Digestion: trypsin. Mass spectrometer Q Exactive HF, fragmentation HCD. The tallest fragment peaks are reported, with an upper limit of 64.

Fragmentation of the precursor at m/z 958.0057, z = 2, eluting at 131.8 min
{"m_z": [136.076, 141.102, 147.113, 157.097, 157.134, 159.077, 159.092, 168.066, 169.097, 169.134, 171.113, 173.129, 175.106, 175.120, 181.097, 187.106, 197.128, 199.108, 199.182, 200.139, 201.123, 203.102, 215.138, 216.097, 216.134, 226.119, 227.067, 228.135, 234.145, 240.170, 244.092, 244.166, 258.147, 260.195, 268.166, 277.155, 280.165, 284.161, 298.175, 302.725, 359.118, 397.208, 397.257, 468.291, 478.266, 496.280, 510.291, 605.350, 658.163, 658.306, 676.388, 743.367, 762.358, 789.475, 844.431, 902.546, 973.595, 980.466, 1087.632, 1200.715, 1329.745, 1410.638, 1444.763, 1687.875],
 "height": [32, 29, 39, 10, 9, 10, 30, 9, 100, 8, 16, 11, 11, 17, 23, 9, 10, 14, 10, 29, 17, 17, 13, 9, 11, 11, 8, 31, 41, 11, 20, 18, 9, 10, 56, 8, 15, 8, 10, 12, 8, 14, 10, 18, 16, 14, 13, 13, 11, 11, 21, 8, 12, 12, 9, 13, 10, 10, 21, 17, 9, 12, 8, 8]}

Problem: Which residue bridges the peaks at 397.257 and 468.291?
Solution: Gap: 71.034 | Match: alanine (A) | Residue mass: 71.037

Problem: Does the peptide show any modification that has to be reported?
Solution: None.

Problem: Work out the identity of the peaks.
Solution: y1 at 147.113, y2 at 260.195, y3 at 397.257, y4 at 468.291, y5 at 605.350, y6 at 676.388, y7 at 789.475, y8 at 902.546, y9 at 973.595, y10 at 1087.632, y11 at 1200.715, y12 at 1329.745, y13 at 1444.763, y15 at 1687.875, y15 2+ at 844.431, b2 at 228.135, a2 at 200.139, NED internal at 359.118

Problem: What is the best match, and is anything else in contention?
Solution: NLNEDELNALIAHAHLK (very high)

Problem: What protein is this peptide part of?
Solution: MICOS complex subunit MIC60-1 (immt-1, Q22505, Caenorhabditis elegans), residues 325 to 341.